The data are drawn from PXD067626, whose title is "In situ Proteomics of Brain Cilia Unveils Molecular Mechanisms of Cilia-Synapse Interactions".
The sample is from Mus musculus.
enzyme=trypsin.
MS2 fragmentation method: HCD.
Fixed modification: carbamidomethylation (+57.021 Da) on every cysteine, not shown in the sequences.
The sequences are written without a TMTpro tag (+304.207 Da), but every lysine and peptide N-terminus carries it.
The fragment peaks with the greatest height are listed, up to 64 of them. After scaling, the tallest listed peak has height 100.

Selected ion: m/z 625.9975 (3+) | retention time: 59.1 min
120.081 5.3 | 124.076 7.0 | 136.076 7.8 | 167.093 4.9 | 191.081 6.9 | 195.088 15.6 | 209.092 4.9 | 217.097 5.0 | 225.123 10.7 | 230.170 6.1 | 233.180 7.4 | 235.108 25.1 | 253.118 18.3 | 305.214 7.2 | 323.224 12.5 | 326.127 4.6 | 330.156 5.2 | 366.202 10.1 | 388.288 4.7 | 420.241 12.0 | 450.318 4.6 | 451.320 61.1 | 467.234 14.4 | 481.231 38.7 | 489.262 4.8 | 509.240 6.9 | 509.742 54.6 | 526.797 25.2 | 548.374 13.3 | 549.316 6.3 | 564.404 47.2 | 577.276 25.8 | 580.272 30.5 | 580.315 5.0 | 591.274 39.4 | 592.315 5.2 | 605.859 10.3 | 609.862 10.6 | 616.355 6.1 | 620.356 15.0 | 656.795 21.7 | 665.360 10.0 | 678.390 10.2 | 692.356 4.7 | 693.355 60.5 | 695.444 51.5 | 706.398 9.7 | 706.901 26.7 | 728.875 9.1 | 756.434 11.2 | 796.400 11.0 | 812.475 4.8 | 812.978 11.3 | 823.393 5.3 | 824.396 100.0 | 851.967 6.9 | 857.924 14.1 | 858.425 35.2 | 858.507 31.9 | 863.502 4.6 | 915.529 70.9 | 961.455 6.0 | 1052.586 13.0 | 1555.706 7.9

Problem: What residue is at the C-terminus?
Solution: Lysine, written K.

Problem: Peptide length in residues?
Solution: 10 residues long.

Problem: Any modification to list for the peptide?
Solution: Nope.

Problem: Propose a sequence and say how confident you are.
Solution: DCIMHGYMLK (confidence 0.99)

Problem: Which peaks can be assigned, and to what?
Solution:
824.396,b4+
915.529,y5+
451.320,y1+
693.355,b3+
509.742,b6++
695.444,y3+
564.404,y2+
591.274,b7++
481.231,b5++
858.507,y4+
580.272,b2+
526.797,y6++
656.795,b8++
195.088,internal HG
1052.586,y6+
420.241,b1+
796.400,a4+
665.360,a3+
728.875,y9++
136.076,Imm-Y
305.214,tag ion
961.455,b5+
592.315,y7++
167.093,internal HG-CO
326.127,internal MHG

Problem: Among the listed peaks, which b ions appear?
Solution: b1, b2, b3, b4, b5, b6, b7 and b8.

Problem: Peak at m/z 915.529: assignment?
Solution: It is y5+ at m/z 915.529: the last 5 residues (GYMLK), charge 1+.